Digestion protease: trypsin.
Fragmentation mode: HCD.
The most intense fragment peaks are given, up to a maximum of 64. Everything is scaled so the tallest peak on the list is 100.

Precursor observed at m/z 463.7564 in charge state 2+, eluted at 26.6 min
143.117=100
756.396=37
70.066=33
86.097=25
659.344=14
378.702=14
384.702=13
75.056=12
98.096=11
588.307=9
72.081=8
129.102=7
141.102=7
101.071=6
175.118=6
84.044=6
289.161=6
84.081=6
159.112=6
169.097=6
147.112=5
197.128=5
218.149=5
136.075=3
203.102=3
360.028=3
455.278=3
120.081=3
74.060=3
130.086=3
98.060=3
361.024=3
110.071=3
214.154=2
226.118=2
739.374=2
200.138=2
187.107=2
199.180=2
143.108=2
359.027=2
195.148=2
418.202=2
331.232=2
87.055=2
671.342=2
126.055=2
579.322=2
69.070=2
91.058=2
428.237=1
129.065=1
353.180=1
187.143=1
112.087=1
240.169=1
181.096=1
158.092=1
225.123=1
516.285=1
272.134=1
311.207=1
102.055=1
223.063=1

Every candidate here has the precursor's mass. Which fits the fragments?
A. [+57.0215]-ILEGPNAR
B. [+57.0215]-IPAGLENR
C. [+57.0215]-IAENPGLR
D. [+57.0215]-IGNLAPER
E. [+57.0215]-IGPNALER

Option: B; peptide: [+57.0215]-IPAGLENR. Matching b and y ions: 3 for A, 7 for B, 3 for C, 3 for D and 3 for E.

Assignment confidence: strong
Fragment matches:
ion	m/z
Imm-P	70.066
Imm-E-H2O	84.044
Imm-L/I	86.097
Imm-N	87.055
internal AG-CO	101.071
Imm-E	102.055
Imm-R-NH3	112.087
internal AG	129.065
internal PA-CO	141.102
a1	143.117
y1-NH3	158.092
internal PA	169.097
y1	175.118
internal PAG	226.118
a2	240.169
y2-NH3	272.134
y2	289.161
a3	311.207
y7 2+	378.702
y3	418.202
y5	588.307
y6	659.344
y7-NH3	739.374
y7	756.396